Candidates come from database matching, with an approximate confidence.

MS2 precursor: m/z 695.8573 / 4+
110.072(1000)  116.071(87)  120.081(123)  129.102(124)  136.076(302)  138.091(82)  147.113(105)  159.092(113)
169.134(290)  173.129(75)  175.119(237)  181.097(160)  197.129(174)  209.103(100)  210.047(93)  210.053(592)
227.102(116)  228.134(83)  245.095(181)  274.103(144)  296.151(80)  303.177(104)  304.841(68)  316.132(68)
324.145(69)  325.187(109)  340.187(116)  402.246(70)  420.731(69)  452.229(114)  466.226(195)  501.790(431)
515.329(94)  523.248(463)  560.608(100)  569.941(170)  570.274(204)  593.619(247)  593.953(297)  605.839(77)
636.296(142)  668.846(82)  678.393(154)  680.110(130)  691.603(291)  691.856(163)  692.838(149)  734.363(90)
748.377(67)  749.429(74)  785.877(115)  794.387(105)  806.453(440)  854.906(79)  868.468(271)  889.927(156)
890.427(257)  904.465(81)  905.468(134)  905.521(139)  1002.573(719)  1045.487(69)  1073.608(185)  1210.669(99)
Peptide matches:
- M[+15.9949]PAHLLDHNPELWHAPVGAYLVQR, very high, 99%
Elemental formula: C127H190N36O33S | Calculated monoisotopic mass: 2779.4017 Da | Backbone bonds with an ion: 20 of 23 | Taxon: Bacillus subtilis | Neutral mass: 2779.400 Da | Order not fixed by the main ion series: M1-P2, P10-E11
Fragment ions:
110.07	imm. H
136.08	imm. Y
159.09	imm. W
169.13	internal-PV-CO
175.12	y1
181.10	b2-CH4SO
197.13	internal-PV
209.10	internal-AH
227.10	b4(2+)
228.13	internal-VQ
245.10	b2
296.15	internal-WH-CO
303.18	y2
316.13	b3
324.15	internal-WH
325.19	internal-APVG
340.19	b6(2+)
402.25	y3
466.23	b8(2+)
501.79	y9(2+)
515.33	y4
523.25	b9(2+)
569.94	b14(3+)
570.27	b14(3+)+i
593.62	b15(3+)
593.95	b15(3+)+i
605.84	y11(2+)
636.30	b11(2+)
678.39	y5
691.60	prec-NH3(4+)
691.86	prec-NH3(4+)+i
692.84	b12(2+)
734.36	internal-PELWHA
749.43	y6
785.88	b13(2+)
794.39	b7
806.45	y7
868.47	y15(2+)
889.93	b15(2+)
890.43	b15(2+)+i
905.52	y8
1002.57	y9
1045.49	b9
1073.61	y10
1210.67	y11

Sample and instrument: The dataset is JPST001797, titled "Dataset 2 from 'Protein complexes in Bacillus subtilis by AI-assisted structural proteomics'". Taxonomy: Bacillus subtilis subsp. subtilis str. 168. Whole-cell crosslinking mass spectrometry maps protein-protein interactions in Bacillus subtilis. Cells were crosslinked in suspension with the cleavable crosslinker DSSO, lysed, and this dataset covers the cell debris (insoluble) proteome, digested, enriched and fractionated by strong cation exchange and peptide size exclusion chromatography. Interactions were used to validate AlphaFold-Multimer structural models. Experimental condition: strain: 168; material: cell debris (insoluble fraction); treatment: in-cell crosslinking with DSSO; fraction: SCX 17-21. Digestion was done with trypsin. Note that the instrument was Q Exactive HF.